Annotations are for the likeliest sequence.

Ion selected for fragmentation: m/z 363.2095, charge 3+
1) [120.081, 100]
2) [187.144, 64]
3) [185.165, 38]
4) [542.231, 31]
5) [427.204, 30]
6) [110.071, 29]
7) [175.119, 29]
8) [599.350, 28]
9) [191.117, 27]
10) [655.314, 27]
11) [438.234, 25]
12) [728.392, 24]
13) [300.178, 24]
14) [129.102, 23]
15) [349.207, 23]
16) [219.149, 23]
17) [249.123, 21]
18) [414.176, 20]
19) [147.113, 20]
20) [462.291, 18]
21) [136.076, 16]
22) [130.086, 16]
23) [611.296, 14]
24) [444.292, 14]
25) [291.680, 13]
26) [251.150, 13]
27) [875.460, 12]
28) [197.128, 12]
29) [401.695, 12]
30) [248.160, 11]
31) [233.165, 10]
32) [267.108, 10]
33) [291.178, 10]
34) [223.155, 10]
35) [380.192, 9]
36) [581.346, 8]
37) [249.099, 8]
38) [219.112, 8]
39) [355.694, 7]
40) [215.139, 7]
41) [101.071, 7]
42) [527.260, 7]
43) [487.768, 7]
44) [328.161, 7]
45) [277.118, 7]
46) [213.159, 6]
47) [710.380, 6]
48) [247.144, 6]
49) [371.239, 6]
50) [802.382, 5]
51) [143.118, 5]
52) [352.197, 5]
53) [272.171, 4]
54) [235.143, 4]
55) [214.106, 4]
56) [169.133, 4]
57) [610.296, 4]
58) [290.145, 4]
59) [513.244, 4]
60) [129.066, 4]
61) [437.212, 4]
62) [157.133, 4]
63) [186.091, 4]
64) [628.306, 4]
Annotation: 110.071 -> imm. H, 120.081 -> imm. F, 129.102 -> y1-H2O, 130.086 -> y1-NH3, 147.113 -> y1, 185.165 -> a2, 187.144 -> int(LT-CO), 197.128 -> int(LT-H2O), 213.159 -> b2, 215.139 -> int(LT), 219.149 -> int(VF-CO), 223.155 -> int(HL-CO), 247.144 -> int(VF), 248.160 -> y2, 249.099 -> int(EH-H2O), 249.123 -> int(FE-CO), 251.150 -> int(HL), 267.108 -> int(EH), 277.118 -> int(FE), 300.178 -> y5²⁺, 349.207 -> y3, 352.197 -> int(HLT), 355.694 -> y6-H2O²⁺, 380.192 -> int(EHL), 414.176 -> int(FEH), 438.234 -> y7²⁺, 462.291 -> y4, 487.768 -> y8²⁺, 513.244 -> int(VFEH), 527.260 -> int(FEHL), 599.350 -> y5, 710.380 -> y6-H2O, 728.392 -> y6, 875.460 -> y7
Interpretation: IVFEHLTTK
How sure: 99%
Chemical formula: C51H82N12O14 | Precursor error: -0.6 ppm | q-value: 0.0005 | Precursor neutral mass: 1086.607 Da | Residues whose order the peaks leave open: none

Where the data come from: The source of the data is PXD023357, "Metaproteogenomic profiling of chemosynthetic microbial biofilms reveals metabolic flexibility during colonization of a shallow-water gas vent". Sample details: organism: microbial mat metagenome (Epsilon- and Gammaproteobacteria); material: filamentous microbial biofilm; setting: shallow-water marine gas vent, about 3 m depth; extract: total protein, Laemmli buffer and urea, in-gel trypsin digest; method: label-free nanoLC-MS/MS, C18, Q Exactive HF, data-dependent acquisition. Proteolytic enzyme: trypsin.